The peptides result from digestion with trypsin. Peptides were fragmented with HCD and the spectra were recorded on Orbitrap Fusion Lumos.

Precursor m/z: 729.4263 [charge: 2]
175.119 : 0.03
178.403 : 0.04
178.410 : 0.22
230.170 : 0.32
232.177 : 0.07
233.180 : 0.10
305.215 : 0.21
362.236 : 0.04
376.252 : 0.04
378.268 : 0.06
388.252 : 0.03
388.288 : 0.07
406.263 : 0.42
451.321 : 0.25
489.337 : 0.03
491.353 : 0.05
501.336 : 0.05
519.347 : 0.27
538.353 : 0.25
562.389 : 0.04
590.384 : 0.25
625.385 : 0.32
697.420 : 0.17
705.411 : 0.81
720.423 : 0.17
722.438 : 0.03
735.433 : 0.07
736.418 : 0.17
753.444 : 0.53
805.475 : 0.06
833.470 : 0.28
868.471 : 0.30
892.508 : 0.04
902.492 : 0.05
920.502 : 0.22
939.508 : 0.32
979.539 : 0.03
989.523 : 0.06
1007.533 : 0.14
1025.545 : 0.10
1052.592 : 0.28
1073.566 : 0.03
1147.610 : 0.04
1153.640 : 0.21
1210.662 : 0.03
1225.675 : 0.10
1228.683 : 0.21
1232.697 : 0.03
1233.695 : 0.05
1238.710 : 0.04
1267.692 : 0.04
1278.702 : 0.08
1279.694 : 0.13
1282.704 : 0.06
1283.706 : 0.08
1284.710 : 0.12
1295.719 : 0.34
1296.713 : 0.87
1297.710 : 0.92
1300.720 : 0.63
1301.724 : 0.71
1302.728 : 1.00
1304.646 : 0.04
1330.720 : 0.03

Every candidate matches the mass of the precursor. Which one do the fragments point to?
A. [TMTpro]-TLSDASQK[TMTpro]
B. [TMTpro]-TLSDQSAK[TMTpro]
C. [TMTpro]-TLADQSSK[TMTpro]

Option C, [TMTpro]-TLADQSSK[TMTpro].

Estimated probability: 99%
Annotation: 305.215 is tag ion, 378.268 is a1, 406.263 is b1, 451.321 is y1, 491.353 is a2, 501.336 is b2-H2O, 519.347 is b2, 538.353 is y2, 562.389 is a3, 590.384 is b3, 625.385 is y3, 705.411 is b4, 720.423 is precursor-H2O++, 735.433 is y4-H2O, 736.418 is y4-NH3, 753.444 is y4, 805.475 is a5, 833.470 is b5, 868.471 is y5, 892.508 is a6, 902.492 is b6-H2O, 920.502 is b6, 939.508 is y6, 979.539 is a7, 989.523 is b7-H2O, 1007.533 is b7, 1052.592 is y7